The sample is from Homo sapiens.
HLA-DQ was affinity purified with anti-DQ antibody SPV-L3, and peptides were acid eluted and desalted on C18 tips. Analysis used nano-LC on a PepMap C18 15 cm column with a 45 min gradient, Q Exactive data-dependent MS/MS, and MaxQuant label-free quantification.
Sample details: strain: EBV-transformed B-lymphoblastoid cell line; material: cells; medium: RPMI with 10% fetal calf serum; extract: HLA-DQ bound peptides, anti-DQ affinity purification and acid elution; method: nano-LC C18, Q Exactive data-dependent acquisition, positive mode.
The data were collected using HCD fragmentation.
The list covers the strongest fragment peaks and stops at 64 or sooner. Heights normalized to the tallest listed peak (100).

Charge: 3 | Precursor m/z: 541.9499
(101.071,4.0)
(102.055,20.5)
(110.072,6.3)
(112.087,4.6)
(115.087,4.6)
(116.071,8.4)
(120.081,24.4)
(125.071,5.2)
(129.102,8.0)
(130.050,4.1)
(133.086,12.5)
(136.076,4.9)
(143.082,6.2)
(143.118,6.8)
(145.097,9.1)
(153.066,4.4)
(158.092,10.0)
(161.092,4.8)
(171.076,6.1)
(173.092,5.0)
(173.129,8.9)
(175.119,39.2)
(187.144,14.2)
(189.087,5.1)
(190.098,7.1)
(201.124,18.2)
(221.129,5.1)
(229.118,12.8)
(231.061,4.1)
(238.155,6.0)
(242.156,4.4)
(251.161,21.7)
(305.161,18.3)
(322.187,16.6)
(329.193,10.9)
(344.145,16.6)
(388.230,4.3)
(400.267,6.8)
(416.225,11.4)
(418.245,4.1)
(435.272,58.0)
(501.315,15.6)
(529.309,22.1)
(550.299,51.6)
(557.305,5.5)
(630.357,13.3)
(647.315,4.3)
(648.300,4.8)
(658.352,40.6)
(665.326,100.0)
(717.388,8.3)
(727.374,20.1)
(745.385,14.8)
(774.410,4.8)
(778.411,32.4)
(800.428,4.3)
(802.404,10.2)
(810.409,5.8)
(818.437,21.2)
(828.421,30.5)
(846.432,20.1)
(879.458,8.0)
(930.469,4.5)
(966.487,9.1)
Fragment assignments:
m/z 175.119: y1
m/z 322.187: y2
m/z 435.272: y3
m/z 550.299: y4
m/z 665.326: y5
m/z 778.411: y6
m/z 879.458: y7
m/z 966.487: y8
m/z 173.092: b2
m/z 329.193: b3
m/z 416.225: b4
m/z 529.309: b5
m/z 658.352: b6
m/z 745.385: b7
m/z 846.432: b8
m/z 158.092: y1-NH3
m/z 305.161: y2-NH3
m/z 418.245: y3-NH3
m/z 647.315: y5-H2O
m/z 648.300: y5-NH3
m/z 727.374: b7-H2O
m/z 828.421: b8-H2O
m/z 145.097: a2
m/z 388.230: a4
m/z 501.315: a5
m/z 630.357: a6
m/z 717.388: a7
m/z 818.437: a8
m/z 161.092: internal ST-CO
m/z 171.076: internal ST-H2O
m/z 173.129: internal SI-CO
m/z 189.087: internal ST
m/z 201.124: internal SI
m/z 229.118: internal LD
m/z 231.061: internal DD
m/z 344.145: internal LDD
m/z 102.055: immonium E
m/z 112.087: immonium R-NH3
m/z 120.081: immonium F
Likeliest peptide: TARSIESTLDDLFR
Assignment confidence: 99%
Lower-ranked matches: none
Modifications: none; Intensity explained: 81%; Bonds covered: 12 of 13; Protein: Agrin (AGRN, O00468); Taxon: Homo sapiens; Residues the ladder does not order: T1-A2